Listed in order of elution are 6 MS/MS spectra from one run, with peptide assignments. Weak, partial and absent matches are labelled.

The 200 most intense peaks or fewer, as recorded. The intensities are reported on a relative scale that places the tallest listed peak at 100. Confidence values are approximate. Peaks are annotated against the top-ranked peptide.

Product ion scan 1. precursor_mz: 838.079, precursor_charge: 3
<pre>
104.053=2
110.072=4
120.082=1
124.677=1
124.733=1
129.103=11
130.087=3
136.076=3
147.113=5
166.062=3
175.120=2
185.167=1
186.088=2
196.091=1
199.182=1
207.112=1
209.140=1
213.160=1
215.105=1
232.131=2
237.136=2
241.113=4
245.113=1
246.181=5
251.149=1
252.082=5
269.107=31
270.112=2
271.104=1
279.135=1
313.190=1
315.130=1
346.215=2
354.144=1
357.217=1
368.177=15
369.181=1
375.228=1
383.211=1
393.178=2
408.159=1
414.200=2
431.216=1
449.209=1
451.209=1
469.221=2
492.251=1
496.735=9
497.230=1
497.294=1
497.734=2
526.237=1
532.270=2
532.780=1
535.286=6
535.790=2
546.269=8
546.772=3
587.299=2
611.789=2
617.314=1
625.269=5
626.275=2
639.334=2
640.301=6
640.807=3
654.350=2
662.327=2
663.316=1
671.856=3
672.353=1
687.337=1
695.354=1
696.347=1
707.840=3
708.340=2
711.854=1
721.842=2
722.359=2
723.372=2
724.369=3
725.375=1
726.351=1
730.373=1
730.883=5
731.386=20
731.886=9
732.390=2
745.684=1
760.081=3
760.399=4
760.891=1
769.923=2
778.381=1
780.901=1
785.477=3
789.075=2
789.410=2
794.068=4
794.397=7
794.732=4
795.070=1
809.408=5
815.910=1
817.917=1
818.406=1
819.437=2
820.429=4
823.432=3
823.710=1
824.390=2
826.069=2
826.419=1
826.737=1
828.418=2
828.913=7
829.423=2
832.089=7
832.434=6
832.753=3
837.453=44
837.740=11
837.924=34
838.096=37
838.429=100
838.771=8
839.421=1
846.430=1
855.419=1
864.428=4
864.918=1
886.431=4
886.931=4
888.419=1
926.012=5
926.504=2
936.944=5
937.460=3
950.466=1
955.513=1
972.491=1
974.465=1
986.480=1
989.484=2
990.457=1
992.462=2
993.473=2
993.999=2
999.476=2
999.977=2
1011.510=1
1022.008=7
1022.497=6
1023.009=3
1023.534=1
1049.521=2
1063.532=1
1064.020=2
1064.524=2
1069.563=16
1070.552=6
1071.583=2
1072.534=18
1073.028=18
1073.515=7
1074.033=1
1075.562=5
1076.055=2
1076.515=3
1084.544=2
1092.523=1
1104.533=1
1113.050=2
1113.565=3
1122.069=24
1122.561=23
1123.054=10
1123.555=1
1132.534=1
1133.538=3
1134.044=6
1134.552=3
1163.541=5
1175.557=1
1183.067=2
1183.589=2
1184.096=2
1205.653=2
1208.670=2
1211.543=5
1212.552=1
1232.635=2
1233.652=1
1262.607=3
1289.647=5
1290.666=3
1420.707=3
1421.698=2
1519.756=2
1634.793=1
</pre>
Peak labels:
147.113,y1 +K
246.181,y2 +V
375.228,y3 +E
587.299,y5 +PD
1069.563,y9
535.286,y9++
1232.635,y10 +Y
1289.647,y11 +G
1420.707,y12 +M
1519.756,y13 +V
1634.793,y14 +D
886.431,y15++ +H
936.944,y16++ +T
1022.008,y18++ +GL
1072.534,y19++ +T
1122.069,y20++ +V
794.068,y21+++ +H
269.107,b2 +MH
368.177,b3 +V
469.221,b4 +T
526.237,b5 +G
639.334,b6 +L
992.462,b9 +THD
496.735,b9++
546.269,b10++ +V
611.789,b11++ +M
640.301,b12++ +G
721.842,b13++ +Y
1133.538,b20++
1183.067,b21++ +V
129.103,y1-H2O
130.087,y1-NH3
357.217,y3-H2O
1063.532,y19-H2O++
1064.020,y19-NH3++
1113.050,y20-H2O++
1113.565,y20-NH3++
451.209,b4-H2O
722.359,b7-H2O
974.465,b9-H2O
1073.515,b10-H2O
241.113,a2
837.740,p+++
209.140,internal HV-CO
215.105,internal DV
237.136,internal HV
354.144,internal THD
104.053,immonium M
110.072,immonium H
136.076,immonium Y
270.112,b2 isotope
369.181,b3 isotope
535.790,y9++ isotope
546.772,b10++ isotope
640.807,b12++ isotope
794.397,y21+++ isotope
794.732,y21+++ 2nd isotope
795.070,y21+++ 3rd isotope
886.931,y15++ isotope
993.473,b9 isotope
1064.524,y19-NH3++ isotope
1073.028,y19++ isotope
1122.561,y20++ isotope
1123.054,y20++ 2nd isotope
1123.555,y20++ 3rd isotope
1134.044,b20++ isotope
1134.552,b20++ 2nd isotope
1421.698,y12 isotope
Proposed peptide: MHVTGLTHDVMGYPTQRPDEVK as its M+1 isotope (0.99)
Calculated mass: 2510.2046 Da; Matched intensity: 40%; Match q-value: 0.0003; Source protein: Pyruvate ferredoxin oxidoreductase, alpha subunit, putative (DVU_1945, Q72AP7); Position in protein: 234-255

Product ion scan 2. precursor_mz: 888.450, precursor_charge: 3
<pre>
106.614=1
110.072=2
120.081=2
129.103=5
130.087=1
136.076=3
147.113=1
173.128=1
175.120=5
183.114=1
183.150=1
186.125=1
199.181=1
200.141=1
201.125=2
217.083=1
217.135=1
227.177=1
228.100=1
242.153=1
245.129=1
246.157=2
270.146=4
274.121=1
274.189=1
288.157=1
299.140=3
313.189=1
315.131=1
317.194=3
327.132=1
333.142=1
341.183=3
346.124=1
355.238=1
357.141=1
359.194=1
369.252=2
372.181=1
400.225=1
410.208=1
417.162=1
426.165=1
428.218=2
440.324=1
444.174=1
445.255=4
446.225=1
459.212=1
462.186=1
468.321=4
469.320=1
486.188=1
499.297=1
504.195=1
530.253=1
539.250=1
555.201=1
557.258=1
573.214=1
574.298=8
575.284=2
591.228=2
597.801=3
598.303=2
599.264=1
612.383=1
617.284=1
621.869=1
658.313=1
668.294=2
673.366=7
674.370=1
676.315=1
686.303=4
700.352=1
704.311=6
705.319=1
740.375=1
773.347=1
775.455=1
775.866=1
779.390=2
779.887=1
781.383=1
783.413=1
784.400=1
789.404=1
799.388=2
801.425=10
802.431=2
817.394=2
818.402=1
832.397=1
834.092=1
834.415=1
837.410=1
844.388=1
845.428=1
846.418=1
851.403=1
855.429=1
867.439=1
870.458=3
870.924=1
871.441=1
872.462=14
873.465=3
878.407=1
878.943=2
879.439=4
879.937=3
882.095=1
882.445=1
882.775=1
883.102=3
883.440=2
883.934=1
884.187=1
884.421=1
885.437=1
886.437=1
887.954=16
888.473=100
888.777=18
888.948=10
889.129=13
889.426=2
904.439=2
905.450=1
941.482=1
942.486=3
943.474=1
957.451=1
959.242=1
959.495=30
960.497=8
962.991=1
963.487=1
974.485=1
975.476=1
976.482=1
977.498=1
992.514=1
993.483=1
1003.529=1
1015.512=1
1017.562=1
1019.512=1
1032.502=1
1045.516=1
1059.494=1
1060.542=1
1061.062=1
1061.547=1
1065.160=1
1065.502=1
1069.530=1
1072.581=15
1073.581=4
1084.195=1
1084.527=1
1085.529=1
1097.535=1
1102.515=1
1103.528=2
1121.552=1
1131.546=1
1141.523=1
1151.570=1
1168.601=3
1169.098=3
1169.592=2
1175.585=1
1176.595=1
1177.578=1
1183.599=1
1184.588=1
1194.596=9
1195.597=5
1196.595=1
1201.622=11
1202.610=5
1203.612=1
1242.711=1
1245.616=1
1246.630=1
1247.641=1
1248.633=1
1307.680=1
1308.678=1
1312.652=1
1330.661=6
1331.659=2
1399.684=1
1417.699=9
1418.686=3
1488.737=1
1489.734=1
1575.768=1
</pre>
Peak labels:
175.120,y1 +R
246.157,y2 +A
400.225,y4 +PG
499.297,y5 +V
612.383,y6 +I
775.455,y7 +Y
1017.562,y9 +EL
1242.711,y11 +PK
621.869,y11++
1060.542,y19++
1168.601,y21++ +SE
327.132,b2 +YY
299.140,a2
882.095,p-H2O+++
882.445,p-NH3+++
1331.659,p++
136.076,immonium Y
882.775,p-NH3+++ isotope
883.102,p-NH3+++ 2nd isotope
883.440,p-NH3+++ 3rd isotope
1169.098,y21++ isotope
1169.592,y21++ 2nd isotope
Proposed peptide: YYSEDAYEKAAEPKELYIVPGAR as its M+1 isotope (0.45)

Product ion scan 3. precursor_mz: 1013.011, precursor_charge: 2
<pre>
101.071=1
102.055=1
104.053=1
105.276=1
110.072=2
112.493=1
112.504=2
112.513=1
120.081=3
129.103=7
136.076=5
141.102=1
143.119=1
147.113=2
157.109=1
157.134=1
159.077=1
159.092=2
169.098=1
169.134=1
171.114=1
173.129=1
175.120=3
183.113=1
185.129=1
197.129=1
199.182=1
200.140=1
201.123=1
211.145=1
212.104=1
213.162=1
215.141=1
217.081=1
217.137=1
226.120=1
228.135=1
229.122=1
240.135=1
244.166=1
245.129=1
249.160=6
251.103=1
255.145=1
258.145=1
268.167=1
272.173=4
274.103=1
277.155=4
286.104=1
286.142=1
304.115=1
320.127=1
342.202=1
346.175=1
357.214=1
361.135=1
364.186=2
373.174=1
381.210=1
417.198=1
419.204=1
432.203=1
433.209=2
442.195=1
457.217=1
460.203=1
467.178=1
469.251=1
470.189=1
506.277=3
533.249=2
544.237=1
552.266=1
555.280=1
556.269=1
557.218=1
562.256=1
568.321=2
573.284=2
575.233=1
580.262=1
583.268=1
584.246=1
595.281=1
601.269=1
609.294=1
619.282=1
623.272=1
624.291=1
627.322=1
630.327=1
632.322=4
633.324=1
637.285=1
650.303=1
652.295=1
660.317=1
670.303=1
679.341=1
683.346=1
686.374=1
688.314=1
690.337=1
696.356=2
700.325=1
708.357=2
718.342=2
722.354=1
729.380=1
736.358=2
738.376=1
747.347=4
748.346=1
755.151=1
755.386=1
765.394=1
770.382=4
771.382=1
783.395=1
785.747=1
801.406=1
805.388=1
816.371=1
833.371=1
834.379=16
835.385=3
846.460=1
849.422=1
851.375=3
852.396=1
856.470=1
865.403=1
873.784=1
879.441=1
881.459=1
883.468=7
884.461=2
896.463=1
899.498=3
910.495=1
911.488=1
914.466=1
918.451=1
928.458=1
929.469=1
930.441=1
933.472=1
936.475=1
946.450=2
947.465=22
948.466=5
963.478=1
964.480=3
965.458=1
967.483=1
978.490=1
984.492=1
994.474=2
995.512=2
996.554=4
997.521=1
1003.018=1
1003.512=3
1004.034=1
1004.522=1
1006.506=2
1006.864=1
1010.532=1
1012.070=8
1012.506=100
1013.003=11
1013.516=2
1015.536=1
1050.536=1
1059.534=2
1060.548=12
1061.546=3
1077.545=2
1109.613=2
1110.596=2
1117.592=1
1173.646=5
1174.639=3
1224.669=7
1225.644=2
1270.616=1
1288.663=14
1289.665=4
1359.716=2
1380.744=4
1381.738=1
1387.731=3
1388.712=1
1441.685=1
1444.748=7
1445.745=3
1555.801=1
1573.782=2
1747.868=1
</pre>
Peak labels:
175.120,y1 +R
272.173,y2 +P
419.204,y3 +M[+15.9949]
533.249,y4 +N
632.322,y5 +V
747.347,y6 +D
834.379,y7 +S
947.465,y8 +I
1060.548,y9 +I
1173.646,y10 +L
1288.663,y11 +D
1387.731,y12 +V
1444.748,y13 +G
1573.782,y14 +E
1747.868,y16 +SS
277.155,b2 +LY
364.186,b3 +S
580.262,b5 +SE
637.285,b6 +G
736.358,b7 +V
851.375,b8 +D
1077.545,b10 +LI
157.109,y1-H2O
255.145,y2-NH3
469.251,y4-CH4SO
568.321,y5-CH4SO
683.346,y6-CH4SO
770.382,y7-CH4SO
816.371,y7-H2O
883.468,y8-CH4SO
930.441,y8-NH3
996.554,y9-CH4SO
1224.669,y11-CH4SO
1380.744,y13-CH4SO
1555.801,y14-H2O
346.175,b3-H2O
433.209,b4-H2O
562.256,b5-H2O
619.282,b6-H2O
718.342,b7-H2O
833.371,b8-H2O
946.450,b9-H2O
1059.534,b10-H2O
249.160,a2
552.266,a5
609.294,a6
708.357,a7
1003.512,p-H2O++
1012.506,p++
173.129,internal IS-CO
183.113,internal IS-H2O
201.123,internal IS
217.081,internal SE
251.103,internal YS
274.103,internal SEG
286.104,internal SSE-H2O
286.142,internal EGV
304.115,internal SSE
342.202,internal DLI
361.135,internal SSEG
373.174,internal SEGV
467.178,internal YSSE
102.055,immonium E
104.053,immonium M
136.076,immonium Y
633.324,y5 isotope
748.346,y6 isotope
771.382,y7-CH4SO isotope
835.385,y7 isotope
948.466,y8 isotope
1013.003,p++ isotope
1061.546,y9 isotope
1289.665,y11 isotope
1381.738,y13-CH4SO isotope
1445.745,y13 isotope
Proposed peptide: LYSSEGVDLIISDVNM[+15.9949]PR as its M+1 isotope (0.99)
Calculated mass: 2022.9932 Da; Matched intensity: 69%; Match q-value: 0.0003; Source protein: Chemotaxis protein CheY (cheY-2, Q72AC4); Position in protein: 42-59

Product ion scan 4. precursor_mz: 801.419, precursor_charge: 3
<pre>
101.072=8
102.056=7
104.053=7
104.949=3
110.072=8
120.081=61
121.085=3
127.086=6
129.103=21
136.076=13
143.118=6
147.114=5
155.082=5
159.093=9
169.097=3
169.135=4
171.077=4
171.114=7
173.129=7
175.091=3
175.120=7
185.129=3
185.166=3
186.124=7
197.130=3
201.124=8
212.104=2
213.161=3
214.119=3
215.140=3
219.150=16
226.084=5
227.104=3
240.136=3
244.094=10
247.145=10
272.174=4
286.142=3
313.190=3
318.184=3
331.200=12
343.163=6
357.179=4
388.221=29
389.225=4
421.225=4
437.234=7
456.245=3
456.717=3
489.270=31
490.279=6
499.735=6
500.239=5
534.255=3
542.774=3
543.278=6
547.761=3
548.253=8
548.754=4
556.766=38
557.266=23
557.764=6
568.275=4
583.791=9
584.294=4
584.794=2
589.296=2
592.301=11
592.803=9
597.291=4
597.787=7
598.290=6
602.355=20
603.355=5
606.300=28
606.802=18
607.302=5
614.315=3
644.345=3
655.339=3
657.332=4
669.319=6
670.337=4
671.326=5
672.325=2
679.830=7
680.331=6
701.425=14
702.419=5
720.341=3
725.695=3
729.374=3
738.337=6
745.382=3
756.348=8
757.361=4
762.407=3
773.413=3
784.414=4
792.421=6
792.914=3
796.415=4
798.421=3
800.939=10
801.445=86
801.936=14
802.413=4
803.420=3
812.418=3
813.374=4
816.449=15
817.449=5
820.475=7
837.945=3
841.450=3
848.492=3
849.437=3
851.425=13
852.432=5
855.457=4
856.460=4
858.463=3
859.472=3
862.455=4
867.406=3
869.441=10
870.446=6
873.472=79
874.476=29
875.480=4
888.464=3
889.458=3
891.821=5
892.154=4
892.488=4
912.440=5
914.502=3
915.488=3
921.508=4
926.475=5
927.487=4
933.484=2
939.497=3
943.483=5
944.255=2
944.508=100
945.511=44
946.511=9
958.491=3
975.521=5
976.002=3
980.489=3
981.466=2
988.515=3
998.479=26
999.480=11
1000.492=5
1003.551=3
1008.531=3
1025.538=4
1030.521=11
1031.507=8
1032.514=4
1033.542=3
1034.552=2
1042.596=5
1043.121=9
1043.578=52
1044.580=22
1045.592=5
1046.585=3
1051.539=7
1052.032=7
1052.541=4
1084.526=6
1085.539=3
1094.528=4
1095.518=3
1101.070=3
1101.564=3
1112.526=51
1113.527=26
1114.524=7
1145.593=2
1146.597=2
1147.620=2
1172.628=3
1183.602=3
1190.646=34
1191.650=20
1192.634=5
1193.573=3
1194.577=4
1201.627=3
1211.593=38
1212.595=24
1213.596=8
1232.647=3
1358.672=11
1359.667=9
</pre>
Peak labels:
147.114,y1 +K
331.200,y3 +PS
388.221,y4 +G
489.270,y5 +T
602.355,y6 +L
701.425,y7 +V
816.449,y8 +D
873.472,y9 +G
944.508,y10 +A
1043.578,y11 +V
1190.646,y12 +F
1051.539,y20++
437.234,b3 +WLH
568.275,b4 +M
669.319,b5 +T
756.348,b6 +S
869.441,b7 +I
998.479,b8 +E
1112.526,b9 +N
556.766,b9++
1211.593,b10 +V
606.300,b10++
1358.672,b11 +F
679.830,b11++
729.374,b12++ +V
129.103,y1-H2O
313.190,y3-H2O
855.457,y9-H2O
1172.628,y12-H2O
858.463,y17-NH3++
738.337,b6-H2O
851.425,b7-H2O
1094.528,b9-H2O
547.761,b9-H2O++
548.253,b9-NH3++
1193.573,b10-H2O
1194.577,b10-NH3
597.291,b10-H2O++
597.787,b10-NH3++
671.326,b11-NH3++
272.174,a2
1084.526,a9
1183.602,a10
127.086,internal GP-CO
143.118,internal VA-CO
155.082,internal GP
171.114,internal VA
173.129,internal SI-CO
185.166,internal VL-CO
186.124,internal NV-CO
197.130,internal LT-H2O
201.124,internal SI
213.161,internal VL
214.119,internal NV
215.140,internal LT
219.150,internal VF-CO
226.084,internal EN-H2O
244.094,internal EN
247.145,internal VF
318.184,internal FVA
343.163,internal ENV
357.179,internal IEN
456.245,internal IENV
102.056,immonium E
104.053,immonium M
110.072,immonium H
120.081,immonium F
159.093,immonium W
121.085,immonium F isotope
389.225,y4 isotope
548.754,b9-NH3++ isotope
557.266,b9++ isotope
557.764,b9++ 2nd isotope
598.290,b10-NH3++ isotope
603.355,y6 isotope
606.802,b10++ isotope
607.302,b10++ 2nd isotope
680.331,b11++ isotope
817.449,y8 isotope
852.432,b7-H2O isotope
856.460,y9-H2O isotope
870.446,b7 isotope
874.476,y9 isotope
875.480,y9 2nd isotope
945.511,y10 isotope
946.511,y10 2nd isotope
999.480,b8 isotope
1000.492,b8 2nd isotope
1044.580,y11 isotope
1045.592,y11 2nd isotope
1052.032,y20++ isotope
1052.541,y20++ 2nd isotope
1085.539,a9 isotope
1113.527,b9 isotope
1114.524,b9 2nd isotope
1191.650,y12 isotope
1212.595,b10 isotope
1213.596,b10 2nd isotope
1359.667,b11 isotope
Proposed peptide: WLHMTSIENVFVAGDVLTGPSK as its M+1 isotope (0.99)
Calculated mass: 2400.2148 Da; Matched intensity: 72%; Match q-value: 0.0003; Source protein: Pyridine nucleotide-disulfide oxidoreductase (DVU_1613, Q72BM2); Position in protein: 283-304

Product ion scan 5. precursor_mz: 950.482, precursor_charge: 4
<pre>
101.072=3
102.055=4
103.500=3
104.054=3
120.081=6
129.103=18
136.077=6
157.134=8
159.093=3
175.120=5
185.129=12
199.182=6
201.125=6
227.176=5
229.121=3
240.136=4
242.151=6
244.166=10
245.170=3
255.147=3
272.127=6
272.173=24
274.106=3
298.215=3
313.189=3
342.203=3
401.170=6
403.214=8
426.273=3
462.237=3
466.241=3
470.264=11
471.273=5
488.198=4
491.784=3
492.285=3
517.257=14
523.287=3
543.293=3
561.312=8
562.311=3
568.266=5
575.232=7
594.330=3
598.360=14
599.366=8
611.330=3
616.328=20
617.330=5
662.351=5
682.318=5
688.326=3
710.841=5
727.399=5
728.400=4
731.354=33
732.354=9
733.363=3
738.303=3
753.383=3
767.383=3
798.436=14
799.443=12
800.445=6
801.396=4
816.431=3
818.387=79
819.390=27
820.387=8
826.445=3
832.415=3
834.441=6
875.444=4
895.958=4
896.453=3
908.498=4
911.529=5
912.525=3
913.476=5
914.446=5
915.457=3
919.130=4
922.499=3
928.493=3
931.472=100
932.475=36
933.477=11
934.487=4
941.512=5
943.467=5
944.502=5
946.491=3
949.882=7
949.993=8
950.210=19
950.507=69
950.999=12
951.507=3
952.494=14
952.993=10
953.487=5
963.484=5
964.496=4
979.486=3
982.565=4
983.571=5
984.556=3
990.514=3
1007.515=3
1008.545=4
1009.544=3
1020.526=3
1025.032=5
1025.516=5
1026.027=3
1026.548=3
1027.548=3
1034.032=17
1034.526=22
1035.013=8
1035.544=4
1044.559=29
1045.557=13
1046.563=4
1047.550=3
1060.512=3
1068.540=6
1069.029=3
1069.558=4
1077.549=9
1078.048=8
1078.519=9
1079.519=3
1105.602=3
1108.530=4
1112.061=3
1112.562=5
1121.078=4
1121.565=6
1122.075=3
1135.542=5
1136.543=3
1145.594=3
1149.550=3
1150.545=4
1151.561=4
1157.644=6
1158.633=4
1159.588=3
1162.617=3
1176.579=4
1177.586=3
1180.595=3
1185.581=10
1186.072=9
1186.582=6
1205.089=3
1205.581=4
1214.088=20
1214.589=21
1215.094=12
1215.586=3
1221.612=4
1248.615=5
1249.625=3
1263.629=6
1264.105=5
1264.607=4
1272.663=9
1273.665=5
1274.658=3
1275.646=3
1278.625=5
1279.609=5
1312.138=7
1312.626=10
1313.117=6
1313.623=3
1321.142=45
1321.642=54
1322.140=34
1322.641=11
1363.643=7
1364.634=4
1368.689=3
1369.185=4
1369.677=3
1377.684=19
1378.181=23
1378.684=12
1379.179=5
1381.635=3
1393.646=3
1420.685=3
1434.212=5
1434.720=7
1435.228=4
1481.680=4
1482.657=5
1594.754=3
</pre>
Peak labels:
175.120,y1 +R
272.173,y2 +P
403.214,y3 +M
517.257,y4 +N
616.328,y5 +V
731.354,y6 +D
818.387,y7 +S
931.472,y8 +I
466.241,y8++
1044.559,y9 +I
1157.644,y10 +L
1272.663,y11 +D
1275.646,y23++
462.237,b4
561.312,b5 +V
662.351,b6 +T
834.441,b8 +TA
963.484,b9 +E
1078.519,b10 +D
1135.542,b11 +G
568.266,b11++
1248.615,b12 +L
1363.643,b13 +D
682.318,b13++
1420.685,b14 +G
710.841,b14++
767.383,b15++ +L
895.958,b17++ +EK
952.494,b18++ +L
1034.032,b19++ +Y
1077.549,b20++ +S
1185.581,b22++ +SE
1214.088,b23++ +G
1263.629,b24++ +V
1321.142,b25++ +D
1377.684,b26++ +L
1434.212,b27++ +I
255.147,y2-NH3
913.476,y8-H2O
914.446,y8-NH3
1026.548,y9-H2O
543.293,b5-H2O
816.431,b8-H2O
1060.512,b10-H2O
1025.032,b19-H2O++
1025.516,b19-NH3++
1069.029,b20-NH3++
1112.061,b21-H2O++
1112.562,b21-NH3++
1176.579,b22-H2O++
1205.089,b23-H2O++
1312.138,b25-H2O++
1368.689,b26-H2O++
102.055,a1
199.182,internal LI-CO
201.125,internal VT
227.176,internal LI
229.121,internal LD
272.127,internal GVD
274.106,internal SEG
342.203,internal DLI
401.170,internal DGLD
492.285,internal KLYS
104.054,immonium M
120.081,immonium F
136.077,immonium Y
562.311,b5 isotope
617.330,y5 isotope
732.354,y6 isotope
733.363,y6 2nd isotope
819.390,y7 isotope
820.387,y7 2nd isotope
896.453,b17++ isotope
915.457,y8-NH3 isotope
932.475,y8 isotope
933.477,y8 2nd isotope
934.487,y8 3rd isotope
952.993,b18++ isotope
953.487,b18++ 2nd isotope
964.496,b9 isotope
1027.548,y9-H2O isotope
1034.526,b19++ isotope
1045.557,y9 isotope
1046.563,y9 2nd isotope
1078.048,b20++ isotope
1079.519,b10 isotope
1136.543,b11 isotope
1205.581,b23-H2O++ isotope
1214.589,b23++ isotope
1215.094,b23++ 2nd isotope
1215.586,b23++ 3rd isotope
1249.625,b12 isotope
1273.665,y11 isotope
1274.658,y11 2nd isotope
1321.642,b25++ isotope
1322.140,b25++ 2nd isotope
1322.641,b25++ 3rd isotope
1369.185,b26-H2O++ isotope
1369.677,b26-H2O++ 2nd isotope
1378.181,b26++ isotope
1378.684,b26++ 2nd isotope
1379.179,b26++ 3rd isotope
1434.720,b27++ isotope
1435.228,b27++ 2nd isotope
Proposed peptide: EGFKVTTAEDGLDGLEKLYSSEGVDLIISDVNMPR as its M+1 isotope (0.98)
Calculated mass: 3796.8717 Da; Matched intensity: 66%; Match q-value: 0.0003; Source protein: Chemotaxis protein CheY (cheY-2, Q72AC4); Position in protein: 25-59

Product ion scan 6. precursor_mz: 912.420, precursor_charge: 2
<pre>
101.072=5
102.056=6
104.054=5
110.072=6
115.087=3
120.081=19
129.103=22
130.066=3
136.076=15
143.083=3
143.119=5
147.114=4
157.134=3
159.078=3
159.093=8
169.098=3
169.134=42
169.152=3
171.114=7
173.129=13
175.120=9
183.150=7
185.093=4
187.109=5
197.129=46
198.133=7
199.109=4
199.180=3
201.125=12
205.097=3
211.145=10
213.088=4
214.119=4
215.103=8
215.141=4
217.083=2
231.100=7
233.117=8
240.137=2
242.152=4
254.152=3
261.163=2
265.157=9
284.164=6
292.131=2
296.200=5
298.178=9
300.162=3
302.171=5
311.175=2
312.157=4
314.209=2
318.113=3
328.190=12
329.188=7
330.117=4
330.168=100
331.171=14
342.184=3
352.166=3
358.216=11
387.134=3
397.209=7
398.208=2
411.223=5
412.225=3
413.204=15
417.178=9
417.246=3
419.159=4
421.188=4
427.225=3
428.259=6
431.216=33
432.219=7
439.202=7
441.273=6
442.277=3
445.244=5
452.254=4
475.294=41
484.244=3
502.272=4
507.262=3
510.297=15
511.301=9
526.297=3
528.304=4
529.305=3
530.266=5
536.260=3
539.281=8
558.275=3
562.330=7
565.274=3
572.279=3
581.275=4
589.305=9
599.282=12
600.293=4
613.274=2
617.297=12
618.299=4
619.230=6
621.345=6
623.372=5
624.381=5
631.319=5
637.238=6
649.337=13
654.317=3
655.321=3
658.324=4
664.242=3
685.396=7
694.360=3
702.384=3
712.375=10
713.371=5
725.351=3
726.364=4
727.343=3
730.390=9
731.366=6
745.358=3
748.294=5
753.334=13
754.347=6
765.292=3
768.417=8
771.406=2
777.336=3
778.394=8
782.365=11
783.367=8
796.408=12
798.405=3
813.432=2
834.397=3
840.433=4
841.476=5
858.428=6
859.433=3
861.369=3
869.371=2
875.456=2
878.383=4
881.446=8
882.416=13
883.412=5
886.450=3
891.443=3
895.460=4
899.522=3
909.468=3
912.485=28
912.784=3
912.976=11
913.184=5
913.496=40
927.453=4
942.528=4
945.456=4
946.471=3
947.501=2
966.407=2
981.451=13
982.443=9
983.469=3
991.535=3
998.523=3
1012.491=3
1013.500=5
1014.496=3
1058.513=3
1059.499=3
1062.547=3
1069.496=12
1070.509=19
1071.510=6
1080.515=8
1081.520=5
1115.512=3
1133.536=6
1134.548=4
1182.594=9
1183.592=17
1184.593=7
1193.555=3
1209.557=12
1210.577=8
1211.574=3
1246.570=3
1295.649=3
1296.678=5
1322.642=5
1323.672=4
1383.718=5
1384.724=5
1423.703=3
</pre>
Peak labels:
233.117,y2 +VD
330.168,y3 +P
966.407,y9
201.125,b2 +SI
302.171,b3 +T
431.216,b4 +E
617.297,b5 +W
730.390,b6 +L
858.428,b7 +Q
945.456,b8 +S
1133.536,b10 +MG
215.103,y2-H2O
312.157,y3-H2O
861.369,y8-H2O
284.164,b3-H2O
413.204,b4-H2O
599.282,b5-H2O
712.375,b6-H2O
840.433,b7-H2O
927.453,b8-H2O
1058.513,b9-H2O
1059.499,b9-NH3
1115.512,b10-H2O
1246.570,b11-H2O
173.129,a2
589.305,a5
702.384,a6
298.178,internal TPV
318.113,internal GME
417.178,internal TEW
419.159,internal GMET
530.266,internal ITEW
101.072,immonium Q
102.056,immonium E
104.054,immonium M
159.093,immonium W
331.171,y3 isotope
432.219,b4 isotope
618.299,b5 isotope
859.433,b7 isotope
1134.548,b10 isotope
Proposed peptide: SITEWLQSMGMETPVD (0.99)
Calculated mass: 1822.8117 Da; Matched intensity: 27%; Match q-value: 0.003; Source protein: Rubredoxin-oxygen oxidoreductase (roO, Q726B7); Position in protein: 354-369

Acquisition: The study's record names Nitratidesulfovibrio vulgaris str. Hildenborough and Methanococcus maripaludis S2. Recorded for this sample: material: whole cells; medium: CCMA medium, anaerobic, 37 °C; time: stationary phase. Protein digestion was performed with trypsin. Fragmentation: HCD; instrument: Orbitrap Exploris 480.